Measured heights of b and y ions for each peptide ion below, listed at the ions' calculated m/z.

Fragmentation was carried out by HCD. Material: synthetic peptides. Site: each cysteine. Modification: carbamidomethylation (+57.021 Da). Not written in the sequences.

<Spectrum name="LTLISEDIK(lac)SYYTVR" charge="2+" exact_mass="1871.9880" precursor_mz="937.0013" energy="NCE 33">
<x>175.119 215.139 274.187 328.223 375.235 441.307 538.298 701.362 788.394 988.510 1101.594 1216.621 1345.663 1432.695 1545.780 1658.864</x>
<y>351 248 26 145 106 30 104 81 313 340 245 300 202 999 180 47</y>
<ann>"y1" "b2" "y2" "b3" "y3" "b4" "y4" "y5" "y6" "y7" "y8" "y9" "y10" "y11" "y12" "y13"</ann>
</Spectrum>

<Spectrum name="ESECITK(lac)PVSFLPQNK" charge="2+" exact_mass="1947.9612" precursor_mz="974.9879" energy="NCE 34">
<x>147.113 217.082 261.156 486.267 599.351 833.452 1029.573</x>
<y>200 78 172 999 149 99 284</y>
<ann>"y1" "b2" "y2" "y4" "y5" "y7" "y9"</ann>
</Spectrum>

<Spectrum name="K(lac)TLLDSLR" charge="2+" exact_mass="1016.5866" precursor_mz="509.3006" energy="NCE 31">
<x>175.119 288.203 302.171 302.177 322.187 358.719 375.235 415.255 422.245 490.262 528.339 603.346 716.430 730.398 817.478 843.482</x>
<y>227 32 295 295 4 8 254 153 8 319 13 460 999 7 524 10</y>
<ann>"y1" "y2" "b2" "y5++" "b5++" "y6++" "y3" "b3" "b7++" "y4" "b4" "y5" "y6" "b6" "y7" "b7"</ann>
</Spectrum>

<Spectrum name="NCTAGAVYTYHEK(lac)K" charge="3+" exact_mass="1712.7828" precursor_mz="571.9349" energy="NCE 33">
<x>147.113 307.169 347.229 388.701 439.224 476.271 520.756 570.290 605.809 613.330 634.320 669.838 720.362 776.394 877.441 938.404 1040.505 1139.573 1210.610 1267.632</x>
<y>562 82 538 84 64 194 347 256 155 420 358 196 84 431 628 119 999 284 45 133</y>
<ann>"y1" "y4++" "y2" "y5++" "y6++" "y3" "y7++" "y8++" "y9++" "y4" "y10++" "y11++" "y12++" "y5" "y6" "b9" "y7" "y8" "y9" "y10"</ann>
</Spectrum>

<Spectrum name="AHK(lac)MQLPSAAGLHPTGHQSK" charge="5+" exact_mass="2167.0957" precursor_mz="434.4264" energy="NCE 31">
<x>137.078 147.113 186.099 209.103 234.145 250.135 252.133 278.646 334.663 346.180 362.203 377.696 378.200 391.205 409.219 430.890 439.731 446.225 463.241 499.262 531.278 538.280 540.260 556.284 557.287 566.797 587.302 602.315 639.337 645.831 657.331 668.318 694.357 754.384 756.393 781.403 878.455 891.443 1004.527</x>
<y>53 452 26 38 63 41 28 9 11 72 21 106 175 112 82 25 11 33 171 14 99 13 71 25 46 79 95 65 999 53 44 150 7 179 10 32 7 30 3</y>
<ann>"b3+++" "y1" "y5+++" "b2" "y2" "y4++" "y7+++" "y5++" "b5++" "b9+++" "y3" "y7++" "y11+++" "b6++" "b3" "y13+++" "b7++" "y8++" "y14+++" "y4" "y10++" "b15+++" "b4" "y5" "b16+++" "y11++" "y17+++" "y12++" "b12++" "y13++" "y6" "b5" "y14++" "y7" "b14++" "b6" "b7" "y8" "y9"</ann>
</Spectrum>

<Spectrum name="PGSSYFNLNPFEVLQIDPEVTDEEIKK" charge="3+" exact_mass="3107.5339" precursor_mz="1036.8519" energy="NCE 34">
<x>147.113 242.114 275.208 388.292 492.209 517.334 594.311 639.277 646.377 753.320 761.404 828.938 862.452 866.404 961.520 980.447 1090.563 1187.615 1302.642 1353.611 1415.726 1452.679 1543.785 1656.869</x>
<y>113 58 61 71 82 81 194 91 129 84 50 44 251 209 186 645 107 999 365 295 252 167 87 84</y>
<ann>"y1" "b3" "y2" "y3" "b5" "y4" "y10++" "b6" "y5" "b7" "y6" "y14++" "y7" "b8" "y8" "b9" "y9" "y10" "y11" "b12" "y12" "b13" "y13" "y14"</ann>
</Spectrum>